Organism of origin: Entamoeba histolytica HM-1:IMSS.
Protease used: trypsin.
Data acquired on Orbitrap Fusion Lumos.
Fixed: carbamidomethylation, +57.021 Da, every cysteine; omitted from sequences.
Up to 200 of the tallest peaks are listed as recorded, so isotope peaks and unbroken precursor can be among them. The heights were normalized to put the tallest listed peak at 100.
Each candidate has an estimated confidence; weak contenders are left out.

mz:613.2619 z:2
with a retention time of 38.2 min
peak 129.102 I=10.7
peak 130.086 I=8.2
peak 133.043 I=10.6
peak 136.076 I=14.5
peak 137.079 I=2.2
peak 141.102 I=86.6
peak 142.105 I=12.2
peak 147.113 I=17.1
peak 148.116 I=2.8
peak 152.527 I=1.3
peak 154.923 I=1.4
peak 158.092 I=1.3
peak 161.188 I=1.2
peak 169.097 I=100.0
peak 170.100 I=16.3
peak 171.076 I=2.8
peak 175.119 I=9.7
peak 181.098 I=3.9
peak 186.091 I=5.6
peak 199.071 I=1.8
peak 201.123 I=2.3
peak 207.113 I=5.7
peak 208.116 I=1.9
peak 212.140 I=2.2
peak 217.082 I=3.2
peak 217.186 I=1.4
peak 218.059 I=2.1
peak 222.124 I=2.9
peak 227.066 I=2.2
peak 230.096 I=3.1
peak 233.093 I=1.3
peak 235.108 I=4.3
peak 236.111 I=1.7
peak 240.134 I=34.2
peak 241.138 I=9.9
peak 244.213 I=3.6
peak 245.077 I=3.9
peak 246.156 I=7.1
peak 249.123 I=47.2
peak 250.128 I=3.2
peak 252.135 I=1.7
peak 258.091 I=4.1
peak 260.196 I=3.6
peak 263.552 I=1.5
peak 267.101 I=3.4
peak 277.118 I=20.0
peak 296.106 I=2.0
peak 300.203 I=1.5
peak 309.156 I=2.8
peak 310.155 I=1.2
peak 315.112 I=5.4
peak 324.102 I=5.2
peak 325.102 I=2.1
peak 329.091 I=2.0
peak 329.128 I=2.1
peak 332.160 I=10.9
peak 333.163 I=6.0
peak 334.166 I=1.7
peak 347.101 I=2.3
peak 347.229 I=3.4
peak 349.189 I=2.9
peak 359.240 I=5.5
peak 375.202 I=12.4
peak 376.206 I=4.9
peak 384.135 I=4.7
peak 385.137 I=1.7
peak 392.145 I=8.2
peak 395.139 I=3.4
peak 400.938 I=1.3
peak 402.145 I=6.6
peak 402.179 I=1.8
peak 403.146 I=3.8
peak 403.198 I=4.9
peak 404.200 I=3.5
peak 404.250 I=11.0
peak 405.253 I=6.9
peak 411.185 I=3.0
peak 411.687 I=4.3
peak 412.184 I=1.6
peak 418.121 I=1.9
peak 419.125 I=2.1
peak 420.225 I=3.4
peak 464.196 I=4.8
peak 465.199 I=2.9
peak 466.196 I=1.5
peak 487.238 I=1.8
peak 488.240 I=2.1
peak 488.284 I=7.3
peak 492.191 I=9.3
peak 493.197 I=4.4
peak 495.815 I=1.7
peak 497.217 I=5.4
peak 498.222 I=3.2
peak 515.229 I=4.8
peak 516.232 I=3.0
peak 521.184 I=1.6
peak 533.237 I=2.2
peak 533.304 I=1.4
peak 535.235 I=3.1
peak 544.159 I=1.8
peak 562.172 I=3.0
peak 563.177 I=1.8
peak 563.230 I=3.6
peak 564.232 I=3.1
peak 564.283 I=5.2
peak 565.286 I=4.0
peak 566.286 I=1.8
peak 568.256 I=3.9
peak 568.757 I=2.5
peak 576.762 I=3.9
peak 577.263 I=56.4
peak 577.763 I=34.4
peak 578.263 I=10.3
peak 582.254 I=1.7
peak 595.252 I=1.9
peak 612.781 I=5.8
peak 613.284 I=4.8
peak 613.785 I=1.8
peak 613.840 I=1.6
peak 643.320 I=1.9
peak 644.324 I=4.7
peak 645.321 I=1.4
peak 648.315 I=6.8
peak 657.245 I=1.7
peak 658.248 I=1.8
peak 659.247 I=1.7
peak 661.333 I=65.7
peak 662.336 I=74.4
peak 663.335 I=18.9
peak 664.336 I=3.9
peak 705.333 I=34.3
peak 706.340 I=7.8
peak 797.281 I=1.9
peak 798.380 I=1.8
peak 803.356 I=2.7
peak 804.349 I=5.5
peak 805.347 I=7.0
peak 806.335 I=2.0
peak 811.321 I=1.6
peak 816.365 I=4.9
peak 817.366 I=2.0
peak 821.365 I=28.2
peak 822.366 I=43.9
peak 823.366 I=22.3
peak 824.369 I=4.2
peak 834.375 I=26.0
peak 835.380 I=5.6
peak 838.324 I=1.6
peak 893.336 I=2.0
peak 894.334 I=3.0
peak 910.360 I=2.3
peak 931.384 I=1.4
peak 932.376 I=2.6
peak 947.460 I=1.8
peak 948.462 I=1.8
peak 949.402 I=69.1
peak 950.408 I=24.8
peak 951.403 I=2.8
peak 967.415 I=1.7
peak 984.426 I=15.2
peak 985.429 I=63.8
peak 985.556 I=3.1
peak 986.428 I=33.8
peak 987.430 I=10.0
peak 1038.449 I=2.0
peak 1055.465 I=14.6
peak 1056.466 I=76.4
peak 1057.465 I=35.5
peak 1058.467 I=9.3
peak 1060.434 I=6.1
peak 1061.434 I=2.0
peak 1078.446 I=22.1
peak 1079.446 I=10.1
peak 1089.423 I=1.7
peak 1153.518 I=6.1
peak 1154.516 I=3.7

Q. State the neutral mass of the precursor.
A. A neutral mass of 1224.509 Da follows from (m/z − 1.00728) × 2.

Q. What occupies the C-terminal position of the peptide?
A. Arginine (R)

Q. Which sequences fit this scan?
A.
1. FEDEGCEIAR (0.99)

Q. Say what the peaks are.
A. 949.402: y8; 249.123: a2; 705.333: y6; 834.375: y7; 950.408: y8 M+1; 1078.446: y9; 277.118: b2; 133.043: immonium C(cam); 1079.446: y9 M+1; 175.119: y1; 392.145: b3; 706.340: y6 M+1; 488.284: y4; 246.156: y2; 648.315: y5; 1060.434: y9-H2O; 835.380: y7 M+1; 359.240: y3; 816.365: y7-H2O; 250.128: a2 M+1; 951.403: y8 M+2; 932.376: y8-NH3; 347.101: int EGC; 329.091: int EGC-H2O; 817.366: y7-H2O M+1; 1061.434: y9-H2O M+1; 521.184: b4; 466.196: y8-H2O++; 158.092: y1-NH3
Probable second peptide in the scan: APAYCPCGSIK, 2+, precursor 612.28. Ions: 147.113: y1; 169.097: b2; 240.134: b3; 260.196: y2; 347.229: y3; 403.198: b4; 404.250: y4; 563.230: b5; 564.283: y5; 661.333: y6; 821.365: y7; 984.426: y8; 1055.465: y9